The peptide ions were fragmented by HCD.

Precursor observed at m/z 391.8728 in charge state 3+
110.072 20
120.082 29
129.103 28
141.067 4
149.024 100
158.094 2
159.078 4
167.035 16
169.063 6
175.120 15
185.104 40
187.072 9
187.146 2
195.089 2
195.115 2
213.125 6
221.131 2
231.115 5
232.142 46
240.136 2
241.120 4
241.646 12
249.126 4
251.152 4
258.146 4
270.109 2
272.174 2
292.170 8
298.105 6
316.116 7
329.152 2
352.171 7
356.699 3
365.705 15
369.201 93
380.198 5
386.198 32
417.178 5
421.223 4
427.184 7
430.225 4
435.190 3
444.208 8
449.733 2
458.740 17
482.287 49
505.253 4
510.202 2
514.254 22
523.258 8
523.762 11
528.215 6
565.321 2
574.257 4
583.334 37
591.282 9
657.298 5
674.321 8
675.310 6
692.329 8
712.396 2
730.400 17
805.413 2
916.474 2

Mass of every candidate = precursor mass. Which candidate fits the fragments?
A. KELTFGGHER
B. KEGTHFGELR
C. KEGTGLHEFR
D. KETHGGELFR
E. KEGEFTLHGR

E, peptide KEGEFTLHGR. b and y ions matched in the spectrum: 5 for A, 6 for B, 6 for C, 5 for D and 19 for E.

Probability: 0.99
Assigned peaks: 110.072 = H immonium, 120.082 = F immonium, 158.094 = y1-NH3, 159.078 = internal EG-CO, 169.063 = internal EG-H2O, 175.120 = y1, 185.104 = y3 2+, 187.072 = internal EG, 195.089 = internal HG, 221.131 = internal FT-CO, 231.115 = internal FT-H2O, 232.142 = y2, 240.136 = b2-H2O, 241.120 = b2-NH3, 241.646 = y4 2+, 249.126 = internal FT, 251.152 = internal LH, 258.146 = b2, 292.170 = y5 2+, 298.105 = internal EGE-H2O, 316.116 = internal EGE, 352.171 = y3-NH3, 356.699 = y6-H2O 2+, 365.705 = y6 2+, 369.201 = y3, 386.198 = precursor-NH3 3+, 421.223 = y7-H2O 2+, 427.184 = b4-NH3, 430.225 = y7 2+, 435.190 = internal GEFT, 444.208 = b4, 449.733 = y8-H2O 2+, 458.740 = y8 2+, 482.287 = y4, 514.254 = y9-H2O 2+, 523.258 = y9 2+, 565.321 = y5-H2O, 574.257 = b5-NH3, 583.334 = y5, 591.282 = b5, 674.321 = b6-H2O, 675.310 = b6-NH3, 692.329 = b6, 712.396 = y6-H2O, 730.400 = y6, 805.413 = b7, 916.474 = y8